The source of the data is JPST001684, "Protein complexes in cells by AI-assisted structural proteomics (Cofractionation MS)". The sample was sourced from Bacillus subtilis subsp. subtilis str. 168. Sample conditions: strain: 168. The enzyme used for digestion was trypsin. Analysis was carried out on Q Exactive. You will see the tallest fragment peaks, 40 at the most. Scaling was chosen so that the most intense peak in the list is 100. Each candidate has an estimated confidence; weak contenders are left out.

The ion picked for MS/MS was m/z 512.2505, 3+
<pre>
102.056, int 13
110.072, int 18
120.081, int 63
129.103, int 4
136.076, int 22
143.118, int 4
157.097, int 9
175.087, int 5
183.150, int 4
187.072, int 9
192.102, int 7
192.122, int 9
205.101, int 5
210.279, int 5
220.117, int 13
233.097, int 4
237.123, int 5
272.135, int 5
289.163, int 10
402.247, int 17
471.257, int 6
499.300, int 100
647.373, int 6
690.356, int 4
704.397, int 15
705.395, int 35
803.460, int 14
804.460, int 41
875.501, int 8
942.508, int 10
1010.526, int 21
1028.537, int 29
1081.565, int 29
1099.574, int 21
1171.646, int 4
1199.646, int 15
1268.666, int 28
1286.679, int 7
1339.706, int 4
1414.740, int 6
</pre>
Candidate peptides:
- YTMEFFADRLNK | 0.60
Precursor neutral mass: 1533.730 Da
Labelled peaks: {"y8": 1010.53, "y1-H2O": 129.10, "a2": 237.12, "immonium E": 102.06, "immonium F": 120.08, "immonium Y": 136.08}